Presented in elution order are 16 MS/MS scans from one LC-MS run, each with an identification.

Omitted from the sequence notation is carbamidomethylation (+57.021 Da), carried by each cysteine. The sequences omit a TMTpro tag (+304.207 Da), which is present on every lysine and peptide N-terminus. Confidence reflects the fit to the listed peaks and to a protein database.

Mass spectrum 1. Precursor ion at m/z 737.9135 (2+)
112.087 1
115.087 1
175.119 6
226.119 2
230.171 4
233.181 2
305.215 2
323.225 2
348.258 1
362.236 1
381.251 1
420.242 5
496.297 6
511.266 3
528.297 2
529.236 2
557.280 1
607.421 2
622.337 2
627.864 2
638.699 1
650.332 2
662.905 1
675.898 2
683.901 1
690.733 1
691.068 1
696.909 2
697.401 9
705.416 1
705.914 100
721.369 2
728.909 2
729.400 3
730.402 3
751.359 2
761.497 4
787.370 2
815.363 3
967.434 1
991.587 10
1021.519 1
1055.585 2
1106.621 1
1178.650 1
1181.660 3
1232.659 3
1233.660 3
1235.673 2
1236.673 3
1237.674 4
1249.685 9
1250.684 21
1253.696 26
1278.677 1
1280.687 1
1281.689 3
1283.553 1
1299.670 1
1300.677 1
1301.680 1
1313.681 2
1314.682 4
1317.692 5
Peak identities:
precursor-CH4SO^2+: 705.914
y_6-CH4SO: 991.587
y_1: 175.119
y_6-CH4SO^2+: 496.297
b_1: 420.242
y_4-CH4SO: 761.497
precursor-NH3^2+: 729.400
b_3: 650.332
intact tag: 305.215
y_6: 1055.585
y_6^2+: 528.297
y_2: 607.421
a_3: 622.337
precursor-H2O^2+: 728.909
b_4: 721.369
R-NH3 immonium: 112.087
Top hit: DTEAM(ox)KR - fairly high

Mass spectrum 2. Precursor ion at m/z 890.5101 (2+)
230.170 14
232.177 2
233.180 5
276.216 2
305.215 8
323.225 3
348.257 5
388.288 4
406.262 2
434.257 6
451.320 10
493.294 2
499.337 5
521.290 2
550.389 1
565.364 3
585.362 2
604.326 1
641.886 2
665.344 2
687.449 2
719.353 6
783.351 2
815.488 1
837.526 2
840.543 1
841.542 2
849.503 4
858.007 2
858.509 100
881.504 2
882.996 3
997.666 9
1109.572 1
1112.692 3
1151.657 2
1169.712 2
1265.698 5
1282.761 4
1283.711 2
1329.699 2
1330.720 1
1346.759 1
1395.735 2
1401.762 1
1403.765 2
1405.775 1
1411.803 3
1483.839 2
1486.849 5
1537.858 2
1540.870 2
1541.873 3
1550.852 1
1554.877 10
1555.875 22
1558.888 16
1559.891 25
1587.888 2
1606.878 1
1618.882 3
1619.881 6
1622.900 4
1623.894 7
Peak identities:
precursor-CH4SO^2+: 858.509
y_1: 451.320
y_3: 997.666
intact tag: 305.215
b_1: 434.257
b_4-CH4SO: 719.353
b_6-CH4SO: 1265.698
y_6-CH4SO: 1282.761
y_2: 565.364
y_4: 1112.692
b_4: 783.351
b_2: 521.290
b_6: 1329.699
precursor-H2O^2+: 881.504
a_2: 493.294
a_1: 406.262
b_5-CH4SO: 1151.657
b_3-CH4SO: 604.326
y_6: 1346.759
Top hit: ESM(ox)DKNK - fairly high

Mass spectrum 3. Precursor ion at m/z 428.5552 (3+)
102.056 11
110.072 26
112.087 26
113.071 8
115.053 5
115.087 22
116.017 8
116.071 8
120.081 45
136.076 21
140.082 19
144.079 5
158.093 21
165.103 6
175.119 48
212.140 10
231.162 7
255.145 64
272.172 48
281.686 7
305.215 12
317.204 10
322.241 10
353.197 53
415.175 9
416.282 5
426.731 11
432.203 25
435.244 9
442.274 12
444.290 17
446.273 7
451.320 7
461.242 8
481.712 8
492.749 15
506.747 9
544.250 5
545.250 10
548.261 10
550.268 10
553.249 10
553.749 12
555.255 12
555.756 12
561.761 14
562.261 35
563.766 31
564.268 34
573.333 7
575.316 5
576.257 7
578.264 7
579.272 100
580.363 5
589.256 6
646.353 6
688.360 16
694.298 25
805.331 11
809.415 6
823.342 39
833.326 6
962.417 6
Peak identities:
y_4: 579.272
y_2-NH3: 255.145
b_3^2+: 353.197
y_1: 175.119
y_2: 272.172
F immonium: 120.081
y_6: 823.342
R-NH3 immonium: 112.087
y_5: 694.298
y_3: 432.203
y_1-NH3: 158.093
b_3-NH3: 688.360
intact tag: 305.215
b_4^2+: 426.731
y_6-H2O: 805.331
E immonium: 102.056
y_3-NH3: 415.175
b_5^2+: 506.747
b_2-NH3: 573.333
b_1^2+: 231.162
Top hit: REDFCPR - high

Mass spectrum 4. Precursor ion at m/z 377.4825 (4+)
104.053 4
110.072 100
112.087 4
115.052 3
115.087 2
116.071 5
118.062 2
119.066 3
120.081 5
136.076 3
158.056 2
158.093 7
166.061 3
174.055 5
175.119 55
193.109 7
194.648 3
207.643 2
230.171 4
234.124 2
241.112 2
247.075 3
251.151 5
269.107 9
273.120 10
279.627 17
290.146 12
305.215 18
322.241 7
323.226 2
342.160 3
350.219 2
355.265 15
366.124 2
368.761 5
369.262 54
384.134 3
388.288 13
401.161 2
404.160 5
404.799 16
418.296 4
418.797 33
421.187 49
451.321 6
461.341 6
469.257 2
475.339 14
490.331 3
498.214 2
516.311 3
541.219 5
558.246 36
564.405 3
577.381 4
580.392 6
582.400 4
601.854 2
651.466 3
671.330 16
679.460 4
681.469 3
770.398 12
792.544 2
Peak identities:
H immonium: 110.072
y_1: 175.119
b_1^2+: 369.262
y_3: 421.187
y_4: 558.246
b_2^2+: 418.797
intact tag: 305.215
y_4^2+: 279.627
y_5: 671.330
b_3^2+: 475.339
y_2: 290.146
y_6: 770.398
y_2-NH3: 273.120
internal HM: 269.107
y_1-NH3: 158.093
y_4-NH3: 541.219
internal LH: 251.151
y_3-NH3: 404.160
R-NH3 immonium: 112.087
M immonium: 104.053
internal MD: 247.075
internal HMD: 384.134
internal VLH: 350.219
internal HM-CO: 241.112
Top hit: KVLHMDR - high

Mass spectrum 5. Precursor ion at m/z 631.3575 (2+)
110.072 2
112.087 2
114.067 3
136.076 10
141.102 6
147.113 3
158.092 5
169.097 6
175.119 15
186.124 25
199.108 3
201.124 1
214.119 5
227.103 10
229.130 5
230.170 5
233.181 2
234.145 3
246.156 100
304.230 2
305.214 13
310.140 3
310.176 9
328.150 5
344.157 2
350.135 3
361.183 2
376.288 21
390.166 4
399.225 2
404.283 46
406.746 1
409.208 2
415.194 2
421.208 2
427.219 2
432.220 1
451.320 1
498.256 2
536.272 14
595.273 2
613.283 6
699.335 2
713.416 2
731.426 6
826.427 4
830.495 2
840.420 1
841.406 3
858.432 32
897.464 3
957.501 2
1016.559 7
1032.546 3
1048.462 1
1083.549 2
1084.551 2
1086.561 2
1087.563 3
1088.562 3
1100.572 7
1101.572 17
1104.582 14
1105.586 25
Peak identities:
y_2: 246.156
b_1: 404.283
y_8: 858.432
a_1: 376.288
y_1: 175.119
intact tag: 305.214
internal PE: 227.103
b_7: 1016.559
b_4: 731.426
internal PETVAD: 613.283
y_2-NH3: 229.130
internal PET: 328.150
y_1-NH3: 158.092
y_8-NH3: 841.406
internal PET-H2O: 310.140
internal PE-CO: 199.108
internal PETV: 427.219
y_3: 361.183
b_4-H2O: 713.416
y_3-NH3: 344.157
R-NH3 immonium: 112.087
internal PETVA: 498.256
b_5: 830.495
y_4-NH3: 415.194
y_8-NH3^2+: 421.208
y_8-H2O: 840.420
internal TV: 201.124
y_4: 432.220
Top hit: VPETVADAR - high

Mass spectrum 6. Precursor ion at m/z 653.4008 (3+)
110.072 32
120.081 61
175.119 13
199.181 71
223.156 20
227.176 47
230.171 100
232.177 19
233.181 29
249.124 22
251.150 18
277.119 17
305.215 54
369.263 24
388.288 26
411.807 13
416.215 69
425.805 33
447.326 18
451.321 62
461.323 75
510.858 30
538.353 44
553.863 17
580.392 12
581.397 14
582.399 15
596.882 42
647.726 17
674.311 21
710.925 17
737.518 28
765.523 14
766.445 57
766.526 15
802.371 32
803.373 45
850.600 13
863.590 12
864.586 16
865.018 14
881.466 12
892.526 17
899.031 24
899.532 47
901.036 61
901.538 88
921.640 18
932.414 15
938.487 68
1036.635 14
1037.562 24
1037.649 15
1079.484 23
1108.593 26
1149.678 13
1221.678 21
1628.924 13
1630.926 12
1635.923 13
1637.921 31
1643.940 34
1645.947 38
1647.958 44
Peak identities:
b_3^2+: 461.323
y_6: 938.487
y_1: 451.321
y_4: 766.445
intact tag: 305.215
y_2: 538.353
b_6^2+: 596.882
b_2^2+: 425.805
b_4^2+: 510.858
b_1: 737.518
y_8: 1108.593
b_1^2+: 369.263
y_7: 1037.562
y_9: 1221.678
b_3: 921.640
b_8^2+: 710.925
precursor-NH3^3+: 647.726
b_2: 850.600
y_5: 881.466
Top hit: KLAVGDNNSK - high

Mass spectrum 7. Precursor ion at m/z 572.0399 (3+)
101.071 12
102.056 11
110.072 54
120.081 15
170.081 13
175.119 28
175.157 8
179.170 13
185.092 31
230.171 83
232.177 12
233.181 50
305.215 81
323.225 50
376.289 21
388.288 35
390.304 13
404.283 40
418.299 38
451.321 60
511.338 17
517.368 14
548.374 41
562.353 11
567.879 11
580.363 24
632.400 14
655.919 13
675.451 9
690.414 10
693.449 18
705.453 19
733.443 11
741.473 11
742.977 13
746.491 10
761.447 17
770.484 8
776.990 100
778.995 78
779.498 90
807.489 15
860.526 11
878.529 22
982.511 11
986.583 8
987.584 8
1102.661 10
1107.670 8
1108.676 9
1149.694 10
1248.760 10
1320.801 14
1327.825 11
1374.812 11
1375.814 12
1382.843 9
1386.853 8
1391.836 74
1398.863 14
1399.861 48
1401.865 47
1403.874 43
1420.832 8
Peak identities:
intact tag: 305.215
y_1: 451.321
b_1: 404.283
y_2: 580.363
y_5: 878.529
a_1: 376.289
y_3: 693.449
b_4^2+: 511.338
y_4: 807.489
b_6^2+: 632.400
y_6^2+: 655.919
b_5^2+: 567.879
y_2-H2O: 562.353
E immonium: 102.056
Top hit: VKANLEK - high

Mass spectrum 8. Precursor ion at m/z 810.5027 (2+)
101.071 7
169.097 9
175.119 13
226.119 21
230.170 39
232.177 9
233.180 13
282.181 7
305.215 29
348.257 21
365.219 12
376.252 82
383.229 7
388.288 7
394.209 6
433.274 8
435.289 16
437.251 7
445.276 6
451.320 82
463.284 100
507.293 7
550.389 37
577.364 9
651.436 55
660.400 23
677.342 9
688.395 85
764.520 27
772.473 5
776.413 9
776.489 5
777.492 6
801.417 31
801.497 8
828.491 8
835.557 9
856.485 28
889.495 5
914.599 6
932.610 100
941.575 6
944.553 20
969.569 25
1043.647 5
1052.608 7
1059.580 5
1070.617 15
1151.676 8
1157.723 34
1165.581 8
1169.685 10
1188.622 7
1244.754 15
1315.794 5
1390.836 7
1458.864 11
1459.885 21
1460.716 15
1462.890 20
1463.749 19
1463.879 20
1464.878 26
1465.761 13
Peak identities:
b_2: 463.284
y_6: 932.610
b_4: 688.395
y_1: 451.320
b_1: 376.252
y_3: 651.436
y_2: 550.389
y_8: 1157.723
intact tag: 305.215
b_6: 856.485
y_4: 764.520
b_7: 969.569
a_4: 660.400
a_1: 348.257
internal PQ: 226.119
a_2: 435.289
b_8: 1070.617
y_9: 1244.754
b_9: 1169.685
internal PA: 169.097
y_5: 835.557
precursor-H2O^2+: 801.497
a_6: 828.491
b_9-H2O: 1151.676
Q immonium: 101.071
internal PAL: 282.181
b_8-H2O: 1052.608
internal PQPAL: 507.293
internal PALT: 383.229
y_6-H2O: 914.599
internal PQPA: 394.209
a_7: 941.575
b_2-H2O: 445.276
y_7-NH3: 1043.647
Top hit: ASPQPALTVK - high
Likely co-fragmented peptide: QEDVIATANLSR [z=2] - y_1 175.119, b_3 677.342, b_4 776.413, b_5 889.495, y_9 944.553, y_10 1059.580, y_11 1188.622

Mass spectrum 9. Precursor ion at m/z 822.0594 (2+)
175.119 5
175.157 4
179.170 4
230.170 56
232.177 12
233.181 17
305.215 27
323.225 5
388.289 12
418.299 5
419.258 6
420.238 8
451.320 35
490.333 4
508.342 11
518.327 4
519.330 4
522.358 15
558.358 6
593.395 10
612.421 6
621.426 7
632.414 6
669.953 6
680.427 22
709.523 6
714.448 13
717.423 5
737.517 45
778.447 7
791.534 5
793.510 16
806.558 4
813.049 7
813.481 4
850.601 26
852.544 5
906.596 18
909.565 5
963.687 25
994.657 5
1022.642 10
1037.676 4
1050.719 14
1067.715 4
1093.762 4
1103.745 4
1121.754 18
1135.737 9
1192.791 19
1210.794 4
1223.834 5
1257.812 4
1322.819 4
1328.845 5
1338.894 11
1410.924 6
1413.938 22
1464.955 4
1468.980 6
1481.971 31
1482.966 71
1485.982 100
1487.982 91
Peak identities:
b_1: 737.517
y_1: 451.320
intact tag: 305.215
b_2: 850.601
b_3: 963.687
y_4: 680.427
b_6: 1192.791
y_6: 906.596
b_5: 1121.754
y_5: 793.510
y_2: 522.358
b_4: 1050.719
y_3: 593.395
precursor-H2O^2+: 813.049
a_1: 709.523
b_5-H2O: 1103.745
a_5: 1093.762
Top hit: KLLSAAK - high

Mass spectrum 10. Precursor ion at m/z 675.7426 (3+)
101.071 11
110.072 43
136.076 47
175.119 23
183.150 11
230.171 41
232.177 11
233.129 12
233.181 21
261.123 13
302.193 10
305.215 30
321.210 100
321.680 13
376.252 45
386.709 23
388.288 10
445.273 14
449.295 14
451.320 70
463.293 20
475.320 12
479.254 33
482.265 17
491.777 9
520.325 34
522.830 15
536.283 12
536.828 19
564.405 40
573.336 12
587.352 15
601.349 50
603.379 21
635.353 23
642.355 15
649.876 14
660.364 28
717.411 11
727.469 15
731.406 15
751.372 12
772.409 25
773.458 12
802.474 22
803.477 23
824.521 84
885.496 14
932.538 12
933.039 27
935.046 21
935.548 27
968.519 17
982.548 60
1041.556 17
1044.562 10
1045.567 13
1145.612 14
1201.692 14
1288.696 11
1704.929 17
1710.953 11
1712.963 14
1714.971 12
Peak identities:
y_4: 824.521
y_1: 451.320
b_5^2+: 601.349
Y immonium: 136.076
y_2: 564.405
intact tag: 305.215
y_5-H2O: 935.548
b_3^2+: 463.293
b_4^2+: 536.828
y_3: 727.469
b_7^2+: 731.406
b_6^2+: 649.876
b_5: 1201.692
y_8: 1288.696
Top hit: KGMFEPYLK - high

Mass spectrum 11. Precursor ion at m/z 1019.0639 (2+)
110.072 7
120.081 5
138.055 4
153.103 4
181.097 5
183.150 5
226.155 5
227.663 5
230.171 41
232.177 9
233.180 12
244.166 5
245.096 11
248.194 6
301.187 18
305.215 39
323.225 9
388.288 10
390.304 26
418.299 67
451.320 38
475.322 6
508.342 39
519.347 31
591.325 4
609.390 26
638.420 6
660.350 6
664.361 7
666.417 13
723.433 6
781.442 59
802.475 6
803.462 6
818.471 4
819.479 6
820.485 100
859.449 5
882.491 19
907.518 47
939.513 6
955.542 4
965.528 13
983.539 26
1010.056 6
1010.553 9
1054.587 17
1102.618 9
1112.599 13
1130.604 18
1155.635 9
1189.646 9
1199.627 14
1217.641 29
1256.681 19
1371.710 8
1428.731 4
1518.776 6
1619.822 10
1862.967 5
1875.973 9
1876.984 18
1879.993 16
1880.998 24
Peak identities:
y_5: 820.485
b_1: 418.299
b_4: 781.442
y_6: 907.518
y_2: 508.342
intact tag: 305.215
y_1: 451.320
b_2: 519.347
b_8: 1217.641
a_1: 390.304
y_3: 609.390
b_6: 983.539
b_5: 882.491
y_9: 1256.681
b_7: 1130.604
y_7: 1054.587
b_8-H2O: 1199.627
b_6-H2O: 965.528
b_7-H2O: 1112.599
b_3: 666.417
y_12: 1619.822
y_8: 1155.635
precursor-NH3^2+: 1010.553
a_8: 1189.646
a_7: 1102.618
y_10: 1371.710
y_11: 1518.776
a_3: 638.420
precursor-H2O^2+: 1010.056
y_4: 723.433
y_5-NH3: 803.462
y_5-H2O: 802.475
F immonium: 120.081
b_10: 1428.731
a_6: 955.542
Top hit: LTFDTTFSPNTGK - high

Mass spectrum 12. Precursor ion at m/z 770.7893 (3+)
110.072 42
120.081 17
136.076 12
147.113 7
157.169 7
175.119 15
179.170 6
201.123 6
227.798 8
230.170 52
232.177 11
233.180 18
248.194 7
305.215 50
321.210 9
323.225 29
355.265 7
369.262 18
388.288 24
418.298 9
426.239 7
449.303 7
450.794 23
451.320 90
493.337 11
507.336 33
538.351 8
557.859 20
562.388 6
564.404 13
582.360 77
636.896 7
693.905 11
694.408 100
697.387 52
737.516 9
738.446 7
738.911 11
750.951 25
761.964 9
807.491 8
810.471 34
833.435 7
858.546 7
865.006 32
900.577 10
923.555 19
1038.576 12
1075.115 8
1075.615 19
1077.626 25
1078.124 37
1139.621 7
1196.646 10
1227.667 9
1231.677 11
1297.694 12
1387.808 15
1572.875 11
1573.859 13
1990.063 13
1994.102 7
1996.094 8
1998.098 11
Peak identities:
b_7^2+: 694.408
y_1: 451.320
y_2: 582.360
y_3: 697.387
intact tag: 305.215
y_4: 810.471
b_3^2+: 507.336
b_10^2+: 865.006
b_8^2+: 750.951
b_2^2+: 450.794
b_4^2+: 557.859
y_5: 923.555
b_1^2+: 369.262
b_7: 1387.808
y_11: 1573.859
y_6: 1038.576
Y immonium: 136.076
y_9: 1297.694
y_8: 1196.646
b_2: 900.577
b_1: 737.516
b_9^2+: 807.491
b_6^2+: 636.896
y_7: 1139.621
Top hit: KYITGTDILDMK - high

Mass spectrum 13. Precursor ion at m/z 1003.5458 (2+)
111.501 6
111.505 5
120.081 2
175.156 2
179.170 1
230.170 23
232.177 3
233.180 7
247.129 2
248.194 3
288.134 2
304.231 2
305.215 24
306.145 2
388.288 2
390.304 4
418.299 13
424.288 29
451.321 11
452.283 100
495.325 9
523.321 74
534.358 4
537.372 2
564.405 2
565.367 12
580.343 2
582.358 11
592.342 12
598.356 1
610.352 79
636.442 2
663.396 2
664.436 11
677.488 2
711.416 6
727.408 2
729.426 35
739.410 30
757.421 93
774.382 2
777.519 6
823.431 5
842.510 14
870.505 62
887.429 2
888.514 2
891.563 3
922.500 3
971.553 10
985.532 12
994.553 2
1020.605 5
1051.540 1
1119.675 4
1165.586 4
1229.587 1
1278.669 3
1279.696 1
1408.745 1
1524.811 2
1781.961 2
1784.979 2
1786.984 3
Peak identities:
intact tag: 305.215
b_1: 418.299
b_2: 565.367
b_3: 664.436
y_1: 451.321
precursor-CH4SO^2+: 971.553
b_4: 777.519
y_4-CH4SO: 823.431
b_6: 1020.605
a_1: 390.304
y_2-CH4SO: 534.358
b_7: 1119.675
y_7-CH4SO: 1165.586
b_5: 891.563
y_5-CH4SO: 922.500
y_8-CH4SO: 1278.669
a_3: 636.442
precursor-H2O^2+: 994.553
y_4: 887.429
y_10-CH4SO: 1524.811
a_2: 537.372
y_2-H2O: 580.343
y_3-CH4SO: 663.396
F immonium: 120.081
b_8: 1279.696
y_2: 598.356
b_9: 1408.745
y_7: 1229.587
y_6-CH4SO: 1051.540
Top hit: LFVINEVCEM(ox)K - fairly high

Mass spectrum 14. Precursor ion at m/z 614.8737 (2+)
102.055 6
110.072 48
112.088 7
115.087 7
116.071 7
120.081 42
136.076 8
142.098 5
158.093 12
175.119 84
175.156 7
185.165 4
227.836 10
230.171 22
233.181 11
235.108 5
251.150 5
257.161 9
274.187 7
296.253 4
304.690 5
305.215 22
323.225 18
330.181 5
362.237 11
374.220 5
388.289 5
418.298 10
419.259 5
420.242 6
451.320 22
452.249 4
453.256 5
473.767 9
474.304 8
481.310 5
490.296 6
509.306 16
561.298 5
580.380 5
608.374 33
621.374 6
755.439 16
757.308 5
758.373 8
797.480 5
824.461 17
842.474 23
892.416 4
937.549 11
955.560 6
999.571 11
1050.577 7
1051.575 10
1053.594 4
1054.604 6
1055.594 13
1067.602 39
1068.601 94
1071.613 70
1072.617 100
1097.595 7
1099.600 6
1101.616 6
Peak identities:
y_1: 175.119
F immonium: 120.081
b_3: 608.374
b_5: 842.474
intact tag: 305.215
b_5-H2O: 824.461
b_4: 755.439
b_2: 509.306
y_1-NH3: 158.093
b_1: 362.237
b_6-H2O: 937.549
y_2-NH3: 257.161
y_4: 474.304
R-NH3 immonium: 112.088
y_2: 274.187
y_5: 621.374
b_6: 955.560
a_3: 580.380
a_2: 481.310
Top hit: GFVFSLVR - high

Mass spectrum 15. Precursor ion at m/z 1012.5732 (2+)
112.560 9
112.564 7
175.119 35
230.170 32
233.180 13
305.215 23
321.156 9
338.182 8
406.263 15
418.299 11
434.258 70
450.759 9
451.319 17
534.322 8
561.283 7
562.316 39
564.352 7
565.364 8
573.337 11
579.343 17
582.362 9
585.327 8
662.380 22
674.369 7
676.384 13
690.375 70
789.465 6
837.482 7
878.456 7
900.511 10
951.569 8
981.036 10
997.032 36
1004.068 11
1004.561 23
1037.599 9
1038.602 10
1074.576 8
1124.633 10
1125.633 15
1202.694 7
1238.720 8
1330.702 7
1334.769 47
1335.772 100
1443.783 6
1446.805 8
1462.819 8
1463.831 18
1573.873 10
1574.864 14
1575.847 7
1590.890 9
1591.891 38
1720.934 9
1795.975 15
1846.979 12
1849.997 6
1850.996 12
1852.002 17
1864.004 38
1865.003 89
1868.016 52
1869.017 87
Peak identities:
b_1: 434.258
b_3: 690.375
y_12: 1334.769
b_2: 562.316
y_1: 175.119
intact tag: 305.215
a_3: 662.380
a_1: 406.263
b_12 13C: 1574.864
b_5: 900.511
y_10: 1124.633
b_12: 1573.873
y_9 13C: 1038.602
y_14: 1590.890
y_9: 1037.599
y_2-NH3: 321.156
internal PLSSLS: 585.327
y_13: 1462.819
y_2: 338.182
a_2: 534.322
b_7: 1074.576
y_4: 564.352
y_7: 837.482
Top hit: EQQPLSSLSSVLLYR - high

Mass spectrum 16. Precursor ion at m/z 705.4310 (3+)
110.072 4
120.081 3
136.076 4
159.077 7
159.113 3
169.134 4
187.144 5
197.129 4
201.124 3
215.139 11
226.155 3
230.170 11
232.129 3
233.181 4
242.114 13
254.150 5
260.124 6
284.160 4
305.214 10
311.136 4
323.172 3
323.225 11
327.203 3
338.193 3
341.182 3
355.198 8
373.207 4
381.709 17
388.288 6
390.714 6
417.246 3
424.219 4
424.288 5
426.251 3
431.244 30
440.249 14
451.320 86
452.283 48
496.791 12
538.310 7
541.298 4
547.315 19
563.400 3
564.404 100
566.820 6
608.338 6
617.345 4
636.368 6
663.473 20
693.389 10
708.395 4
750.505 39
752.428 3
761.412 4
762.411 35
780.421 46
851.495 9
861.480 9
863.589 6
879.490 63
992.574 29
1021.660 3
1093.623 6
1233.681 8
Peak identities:
y_2: 564.404
y_1: 451.320
b_6: 879.490
b_1: 452.283
b_5: 780.421
y_4: 750.505
b_5-H2O: 762.411
b_7: 992.574
y_3: 663.473
internal PSG: 242.114
internal LT: 215.139
intact tag: 305.214
b_4: 693.389
b_6-H2O: 861.480
a_6: 851.495
b_10-H2O: 1233.681
internal TG: 159.077
b_3: 636.368
b_8: 1093.623
y_5: 863.589
internal TGT: 260.124
internal LT-CO: 187.144
a_1: 424.288
internal PSGSVL: 541.298
internal LTGT: 373.207
internal LT-H2O: 197.129
internal LS: 201.124
a_5: 752.428
y_7: 1021.660
F immonium: 120.081
Top hit: FPSGSVLTGTLSVLK - high

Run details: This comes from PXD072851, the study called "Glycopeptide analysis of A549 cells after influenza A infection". Host proteins cross-linked to influenza A haemagglutinin were knocked down by siRNA in A549 cells, and the effect on the host proteome and on haemagglutinin glycosylation after infection was measured. Full proteome and glycopeptide-enriched samples were TMT-labelled, pooled and pre-fractionated before LC-MS/MS; these runs are full-proteome fractions of one TMT set. Cells lysed in strong lysis buffer, trypsin digestion, TMT labelling, glycopeptide enrichment with phenylboronic acid beads (glyco proteome), off-line pre-fractionation, nano-LC-MS/MS on Orbitrap (Q Exactive Plus / Exploris 480). Protease for the digest: trypsin. Frag. method: HCD.